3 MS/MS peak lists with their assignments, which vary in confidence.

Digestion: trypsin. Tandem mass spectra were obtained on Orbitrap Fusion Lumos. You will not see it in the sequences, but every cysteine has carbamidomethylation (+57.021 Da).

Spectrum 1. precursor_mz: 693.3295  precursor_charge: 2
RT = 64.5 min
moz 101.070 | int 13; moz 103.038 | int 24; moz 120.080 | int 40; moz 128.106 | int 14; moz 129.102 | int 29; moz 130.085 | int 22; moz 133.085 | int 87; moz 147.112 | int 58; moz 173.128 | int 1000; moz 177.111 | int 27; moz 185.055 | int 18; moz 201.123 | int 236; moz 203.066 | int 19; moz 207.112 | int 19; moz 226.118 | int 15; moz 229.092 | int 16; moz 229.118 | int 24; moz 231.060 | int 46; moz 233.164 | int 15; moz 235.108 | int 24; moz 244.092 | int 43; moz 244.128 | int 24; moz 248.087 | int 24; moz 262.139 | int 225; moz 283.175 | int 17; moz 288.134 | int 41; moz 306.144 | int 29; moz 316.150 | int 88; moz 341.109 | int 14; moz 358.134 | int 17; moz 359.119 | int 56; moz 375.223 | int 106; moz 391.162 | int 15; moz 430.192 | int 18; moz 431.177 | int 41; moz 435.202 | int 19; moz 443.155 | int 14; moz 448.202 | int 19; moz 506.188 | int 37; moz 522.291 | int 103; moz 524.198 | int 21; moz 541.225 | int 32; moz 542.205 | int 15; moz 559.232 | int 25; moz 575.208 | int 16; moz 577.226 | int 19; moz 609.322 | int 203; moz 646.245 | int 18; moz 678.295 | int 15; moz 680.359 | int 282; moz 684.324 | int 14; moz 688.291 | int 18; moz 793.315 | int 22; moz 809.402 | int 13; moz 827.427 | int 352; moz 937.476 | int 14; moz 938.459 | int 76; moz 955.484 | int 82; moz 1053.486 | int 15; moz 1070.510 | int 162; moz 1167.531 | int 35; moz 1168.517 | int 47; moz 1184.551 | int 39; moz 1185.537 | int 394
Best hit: AFQE(me)ESAFLSDK - 0.20 or AFQEE(me)SAFLSDK - 0.20
These differ only in where the modification sits.
Assignments, taking the likeliest candidate:
101.070: Imm-Q
120.080: Imm-F
129.102: y1-H2O
130.085: y1-NH3
147.112: y1
244.128: y2-H2O
262.139: y2
609.322: y5
680.359: y6
684.324: precursor-H2O++
688.291: b6-H2O

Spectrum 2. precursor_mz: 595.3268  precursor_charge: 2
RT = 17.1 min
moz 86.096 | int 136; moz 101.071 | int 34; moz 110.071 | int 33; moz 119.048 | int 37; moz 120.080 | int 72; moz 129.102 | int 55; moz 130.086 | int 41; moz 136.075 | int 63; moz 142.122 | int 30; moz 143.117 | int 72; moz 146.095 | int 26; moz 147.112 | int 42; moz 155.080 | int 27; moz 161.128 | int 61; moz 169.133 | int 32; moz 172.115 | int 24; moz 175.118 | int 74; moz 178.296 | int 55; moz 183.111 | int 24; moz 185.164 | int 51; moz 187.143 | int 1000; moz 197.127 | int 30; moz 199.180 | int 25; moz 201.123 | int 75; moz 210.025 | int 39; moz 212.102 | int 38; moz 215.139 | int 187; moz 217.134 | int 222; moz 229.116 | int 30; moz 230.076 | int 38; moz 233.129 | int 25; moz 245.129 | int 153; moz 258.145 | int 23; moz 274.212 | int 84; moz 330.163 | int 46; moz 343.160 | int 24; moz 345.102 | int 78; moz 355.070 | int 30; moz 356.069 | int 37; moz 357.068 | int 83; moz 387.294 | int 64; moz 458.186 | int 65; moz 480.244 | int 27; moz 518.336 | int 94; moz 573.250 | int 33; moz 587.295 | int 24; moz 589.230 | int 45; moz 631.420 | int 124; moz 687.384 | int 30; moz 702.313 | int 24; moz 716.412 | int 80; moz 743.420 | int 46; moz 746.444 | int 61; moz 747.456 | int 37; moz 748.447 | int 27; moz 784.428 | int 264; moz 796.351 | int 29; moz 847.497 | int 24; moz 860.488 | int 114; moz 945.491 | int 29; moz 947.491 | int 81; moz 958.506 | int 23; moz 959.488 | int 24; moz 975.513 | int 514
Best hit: no peptide assigned

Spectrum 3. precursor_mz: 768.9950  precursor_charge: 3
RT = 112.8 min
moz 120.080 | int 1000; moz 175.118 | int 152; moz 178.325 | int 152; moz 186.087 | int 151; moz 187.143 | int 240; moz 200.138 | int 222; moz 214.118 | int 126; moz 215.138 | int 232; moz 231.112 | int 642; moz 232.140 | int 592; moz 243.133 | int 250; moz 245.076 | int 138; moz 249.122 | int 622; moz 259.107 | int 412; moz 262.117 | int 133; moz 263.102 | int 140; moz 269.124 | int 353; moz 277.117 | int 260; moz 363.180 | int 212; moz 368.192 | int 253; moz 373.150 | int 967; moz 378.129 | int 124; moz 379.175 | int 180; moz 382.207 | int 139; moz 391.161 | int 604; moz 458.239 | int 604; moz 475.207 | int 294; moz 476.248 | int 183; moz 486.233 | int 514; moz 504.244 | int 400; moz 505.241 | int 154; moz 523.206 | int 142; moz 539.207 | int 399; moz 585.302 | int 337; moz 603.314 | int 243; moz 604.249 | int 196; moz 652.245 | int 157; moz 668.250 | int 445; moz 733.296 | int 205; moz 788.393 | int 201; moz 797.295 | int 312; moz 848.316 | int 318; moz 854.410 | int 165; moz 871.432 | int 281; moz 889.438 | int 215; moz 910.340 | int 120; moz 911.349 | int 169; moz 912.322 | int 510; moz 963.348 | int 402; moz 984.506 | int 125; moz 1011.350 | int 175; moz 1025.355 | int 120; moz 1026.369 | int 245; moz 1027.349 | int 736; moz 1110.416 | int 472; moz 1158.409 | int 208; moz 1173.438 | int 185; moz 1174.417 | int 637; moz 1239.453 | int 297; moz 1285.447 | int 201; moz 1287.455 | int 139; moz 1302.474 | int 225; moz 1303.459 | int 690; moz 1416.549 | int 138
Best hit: unidentified